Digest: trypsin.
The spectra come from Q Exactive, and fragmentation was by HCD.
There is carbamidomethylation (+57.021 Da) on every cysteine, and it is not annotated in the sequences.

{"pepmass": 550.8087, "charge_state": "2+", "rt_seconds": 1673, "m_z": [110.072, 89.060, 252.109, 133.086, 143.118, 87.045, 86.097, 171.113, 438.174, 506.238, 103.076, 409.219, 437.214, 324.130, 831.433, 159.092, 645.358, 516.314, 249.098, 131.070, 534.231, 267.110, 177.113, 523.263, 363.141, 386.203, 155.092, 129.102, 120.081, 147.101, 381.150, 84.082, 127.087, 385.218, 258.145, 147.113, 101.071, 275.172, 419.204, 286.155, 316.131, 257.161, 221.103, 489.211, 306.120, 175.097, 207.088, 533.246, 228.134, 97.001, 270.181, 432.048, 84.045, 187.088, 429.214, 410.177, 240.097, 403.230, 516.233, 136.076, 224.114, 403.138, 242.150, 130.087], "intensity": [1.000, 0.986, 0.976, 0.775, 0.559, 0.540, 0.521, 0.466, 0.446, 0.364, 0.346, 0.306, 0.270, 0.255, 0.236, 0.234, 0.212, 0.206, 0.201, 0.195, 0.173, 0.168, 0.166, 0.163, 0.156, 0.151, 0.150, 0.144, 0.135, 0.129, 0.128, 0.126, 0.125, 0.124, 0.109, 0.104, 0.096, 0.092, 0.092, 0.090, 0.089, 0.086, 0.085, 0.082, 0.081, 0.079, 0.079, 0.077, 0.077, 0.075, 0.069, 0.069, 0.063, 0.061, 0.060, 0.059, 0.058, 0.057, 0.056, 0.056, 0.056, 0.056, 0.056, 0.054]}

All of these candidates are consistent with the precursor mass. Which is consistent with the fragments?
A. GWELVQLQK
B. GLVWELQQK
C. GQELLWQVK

B. Matched b and y ion counts: 3 for A, 8 for B and 1 for C.

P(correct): 0.99
Matched peaks: 147.11 (y1) | 275.17 (y2) | 403.23 (y3) | 516.31 (y4) | 645.36 (y5) | 831.43 (y6) | 171.11 (b2) | 270.18 (b3) | 129.10 (y1-H2O) | 130.09 (y1-NH3) | 257.16 (y2-H2O) | 258.15 (y2-NH3) | 385.22 (y3-H2O) | 386.20 (y3-NH3) | 143.12 (a2) | 429.21 (int WEL) | 84.05 (immonium E-H2O) | 84.08 (immonium K-NH3) | 86.10 (immonium L/I) | 101.07 (immonium Q) | 159.09 (immonium W)